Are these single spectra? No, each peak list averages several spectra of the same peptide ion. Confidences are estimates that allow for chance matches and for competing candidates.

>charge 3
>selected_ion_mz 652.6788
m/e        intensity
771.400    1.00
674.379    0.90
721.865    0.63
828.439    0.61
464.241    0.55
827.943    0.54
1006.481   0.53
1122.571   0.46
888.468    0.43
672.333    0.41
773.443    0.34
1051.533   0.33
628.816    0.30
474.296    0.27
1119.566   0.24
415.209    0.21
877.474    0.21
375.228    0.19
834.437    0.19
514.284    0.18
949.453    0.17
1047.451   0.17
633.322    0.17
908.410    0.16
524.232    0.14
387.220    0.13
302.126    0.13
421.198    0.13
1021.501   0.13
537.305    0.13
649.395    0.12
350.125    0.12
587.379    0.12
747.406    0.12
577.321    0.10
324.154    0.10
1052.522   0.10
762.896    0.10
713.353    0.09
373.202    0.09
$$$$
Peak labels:
y3 +ISR 375.228
y4 +V 474.296
y5 +L 587.379
y6 +C(+57.02) 747.406
y7 +S 834.437
y8 +D 949.453
y9 +G 1006.481
y10 +I 1119.566
y11 2+ +H 628.816
y12 2+ +S 672.333
y13 2+ +V 721.865
y14 2+ +V 771.400
y15 2+ +L 827.943
y16 2+ +V 877.474
b3 +SDV 302.126
b4 +L 415.209
b5 +V 514.284
b11 1122.571
y13-NH3 2+ 713.353
y14-NH3 2+ 762.896
a4 387.220
y15 2+ iso1 828.439
Peptide: SDVLVVSHIGDSC(+57.02)LVISR
Certainty: confident
Modifications: carbamidomethylation on C13
Theoretical neutral mass: 1955.0146 Da
Share of listed intensity explained: 62%

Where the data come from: The analysed material came from Zea mays. Frag. method: CID.